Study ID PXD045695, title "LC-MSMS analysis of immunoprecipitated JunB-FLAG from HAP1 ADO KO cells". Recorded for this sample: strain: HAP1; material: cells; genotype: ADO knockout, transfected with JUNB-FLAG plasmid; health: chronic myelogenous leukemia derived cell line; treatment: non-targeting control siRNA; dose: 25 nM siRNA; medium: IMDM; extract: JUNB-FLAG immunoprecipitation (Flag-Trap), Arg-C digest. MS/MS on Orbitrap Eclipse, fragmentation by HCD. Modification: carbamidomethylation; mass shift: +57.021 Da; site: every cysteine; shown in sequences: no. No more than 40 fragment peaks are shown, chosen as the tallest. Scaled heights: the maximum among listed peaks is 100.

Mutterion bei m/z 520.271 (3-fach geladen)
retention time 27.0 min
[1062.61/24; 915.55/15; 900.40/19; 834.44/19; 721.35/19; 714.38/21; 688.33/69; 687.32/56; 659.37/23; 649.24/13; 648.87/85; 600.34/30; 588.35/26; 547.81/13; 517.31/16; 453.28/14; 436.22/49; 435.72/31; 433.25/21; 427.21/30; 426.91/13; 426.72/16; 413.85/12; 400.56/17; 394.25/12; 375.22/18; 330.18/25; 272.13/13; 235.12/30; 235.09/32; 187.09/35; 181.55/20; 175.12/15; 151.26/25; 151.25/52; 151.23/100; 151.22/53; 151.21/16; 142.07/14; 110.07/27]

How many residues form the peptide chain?
It contains 13 residues.

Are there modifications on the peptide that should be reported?
No, there is none to report.

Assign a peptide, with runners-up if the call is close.
1. MMPHFQKAATQLR | 99%

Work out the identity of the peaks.
H immonium (110.07), y1 (175.12), a2 (235.09), y7(2+) (394.25), y4 (517.31), y5 (588.35), y10(2+) (600.34), y11(2+) (648.87), y12(2+) (714.38), y8 (915.55), y9 (1062.61)

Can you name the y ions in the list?
y1, y4, y5, y7, y8, y9, y10, y11 and y12.